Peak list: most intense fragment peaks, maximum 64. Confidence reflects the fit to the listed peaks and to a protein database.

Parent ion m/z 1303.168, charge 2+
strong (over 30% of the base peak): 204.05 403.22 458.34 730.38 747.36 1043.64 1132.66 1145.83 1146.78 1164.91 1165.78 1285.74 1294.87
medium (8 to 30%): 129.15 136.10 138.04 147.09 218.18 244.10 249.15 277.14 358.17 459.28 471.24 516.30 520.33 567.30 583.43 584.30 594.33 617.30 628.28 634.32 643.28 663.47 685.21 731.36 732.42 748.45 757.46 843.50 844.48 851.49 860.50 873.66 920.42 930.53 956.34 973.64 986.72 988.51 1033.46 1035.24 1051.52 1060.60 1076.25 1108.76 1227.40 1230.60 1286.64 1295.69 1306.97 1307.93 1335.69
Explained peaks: 147.09: y1; 218.18: y2; 403.22: y4; 516.30: y5; 732.42: y7; 1060.60: y10; 873.66: y16 2+; 986.72: y18 2+; 1043.64: y19 2+; 1164.91: y21 2+; 277.14: b2; 520.33: b4; 634.32: b5; 747.36: b6; 860.50: b7; 973.64: b8; 129.15: y1-H2O; 617.30: b5-NH3; 730.38: b6-NH3; 843.50: b7-NH3; 249.15: a2; 1285.74: b11-H2O or y12-NH3; 731.36: b6-NH3 isotope; 748.45: b6 isotope; 844.48: b7-NH3 isotope
First choice: YINENLIINTDELGRDCLINAAK
Probability: 99%
Other contenders: nothing close
Modified residues: none; Intensity explained: 40%; Backbone bonds with an ion: 12 of 22; Source protein: T-complex protein 1 subunit alpha (Tcp1, P11983); Stretches of unproven order: Y1-I2, N3-E4, N9-L13, G14-D16, C17-L18, N20-A21

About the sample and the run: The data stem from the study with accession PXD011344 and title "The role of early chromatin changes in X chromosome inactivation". Sample source (organism): Mus musculus. Cleaved with trypsin. Fragment spectra were generated by HCD and measured on Orbitrap Fusion. Expect fragment mass errors of up to 0.5 m/z.